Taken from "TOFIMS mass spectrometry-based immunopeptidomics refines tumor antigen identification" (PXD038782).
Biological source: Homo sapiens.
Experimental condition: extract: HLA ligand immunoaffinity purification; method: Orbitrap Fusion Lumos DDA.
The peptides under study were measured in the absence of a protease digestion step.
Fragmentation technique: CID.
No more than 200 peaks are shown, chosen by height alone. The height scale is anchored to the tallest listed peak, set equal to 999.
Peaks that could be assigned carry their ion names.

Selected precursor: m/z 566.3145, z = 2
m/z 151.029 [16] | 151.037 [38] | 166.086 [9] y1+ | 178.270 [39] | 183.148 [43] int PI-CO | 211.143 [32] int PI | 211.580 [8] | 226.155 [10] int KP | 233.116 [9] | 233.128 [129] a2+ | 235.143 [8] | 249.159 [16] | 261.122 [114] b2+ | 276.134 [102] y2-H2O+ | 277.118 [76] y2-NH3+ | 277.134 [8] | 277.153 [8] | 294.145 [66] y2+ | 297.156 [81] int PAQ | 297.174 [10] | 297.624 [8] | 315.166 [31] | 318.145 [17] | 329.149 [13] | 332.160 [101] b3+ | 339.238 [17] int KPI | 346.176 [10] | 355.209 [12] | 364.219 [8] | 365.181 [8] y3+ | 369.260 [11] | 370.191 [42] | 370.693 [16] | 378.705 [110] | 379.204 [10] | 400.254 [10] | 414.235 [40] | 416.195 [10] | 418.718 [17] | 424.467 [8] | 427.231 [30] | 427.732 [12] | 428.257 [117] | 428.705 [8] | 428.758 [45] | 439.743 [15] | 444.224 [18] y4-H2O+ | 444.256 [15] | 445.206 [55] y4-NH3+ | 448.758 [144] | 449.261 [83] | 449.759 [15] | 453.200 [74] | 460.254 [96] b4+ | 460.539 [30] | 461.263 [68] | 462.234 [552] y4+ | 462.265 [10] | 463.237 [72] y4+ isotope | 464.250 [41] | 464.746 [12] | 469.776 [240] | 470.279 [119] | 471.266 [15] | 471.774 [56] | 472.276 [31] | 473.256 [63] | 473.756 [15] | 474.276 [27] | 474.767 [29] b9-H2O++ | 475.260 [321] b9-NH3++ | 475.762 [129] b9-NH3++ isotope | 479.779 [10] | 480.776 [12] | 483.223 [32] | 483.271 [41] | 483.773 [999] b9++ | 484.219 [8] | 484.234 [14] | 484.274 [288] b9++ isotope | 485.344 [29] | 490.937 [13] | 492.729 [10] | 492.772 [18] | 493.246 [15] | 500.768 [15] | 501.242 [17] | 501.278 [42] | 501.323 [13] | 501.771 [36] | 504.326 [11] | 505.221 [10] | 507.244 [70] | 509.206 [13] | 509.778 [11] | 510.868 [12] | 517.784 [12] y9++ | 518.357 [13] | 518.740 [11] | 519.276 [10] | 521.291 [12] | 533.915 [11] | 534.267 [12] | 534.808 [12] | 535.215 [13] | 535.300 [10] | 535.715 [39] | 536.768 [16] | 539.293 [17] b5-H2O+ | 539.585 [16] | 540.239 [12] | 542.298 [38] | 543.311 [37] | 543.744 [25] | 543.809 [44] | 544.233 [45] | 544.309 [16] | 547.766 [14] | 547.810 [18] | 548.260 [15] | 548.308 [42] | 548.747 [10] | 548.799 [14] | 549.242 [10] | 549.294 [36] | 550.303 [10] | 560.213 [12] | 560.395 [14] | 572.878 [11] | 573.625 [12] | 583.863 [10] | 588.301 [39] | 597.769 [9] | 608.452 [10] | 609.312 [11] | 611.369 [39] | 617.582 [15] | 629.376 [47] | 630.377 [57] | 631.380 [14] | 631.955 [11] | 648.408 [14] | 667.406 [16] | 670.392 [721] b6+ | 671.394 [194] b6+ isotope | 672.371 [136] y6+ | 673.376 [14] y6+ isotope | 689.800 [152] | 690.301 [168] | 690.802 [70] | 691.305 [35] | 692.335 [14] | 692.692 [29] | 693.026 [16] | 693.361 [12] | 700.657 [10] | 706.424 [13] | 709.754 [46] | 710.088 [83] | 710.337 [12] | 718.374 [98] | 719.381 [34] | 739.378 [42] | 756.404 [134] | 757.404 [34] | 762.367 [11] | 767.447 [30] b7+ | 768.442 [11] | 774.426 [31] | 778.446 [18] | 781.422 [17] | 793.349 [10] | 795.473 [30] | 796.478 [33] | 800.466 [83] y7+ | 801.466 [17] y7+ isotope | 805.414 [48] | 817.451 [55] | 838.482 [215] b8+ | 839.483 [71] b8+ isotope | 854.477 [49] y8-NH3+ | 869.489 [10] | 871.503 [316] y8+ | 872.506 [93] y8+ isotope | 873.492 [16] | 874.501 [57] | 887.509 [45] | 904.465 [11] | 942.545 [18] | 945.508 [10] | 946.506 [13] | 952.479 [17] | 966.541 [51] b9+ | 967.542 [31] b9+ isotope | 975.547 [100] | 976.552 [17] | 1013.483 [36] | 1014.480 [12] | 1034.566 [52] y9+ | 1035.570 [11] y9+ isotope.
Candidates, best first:
1) PYAKPIPAQF	0.99
PTMs: none
Monoisotopic mass: 1130.6124 Da
Backbone bonds with an ion: 8 of 9
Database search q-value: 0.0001
Protein's organism: Homo sapiens
Observed mass: 1130.614 Da
Order taken from the database: P5-I6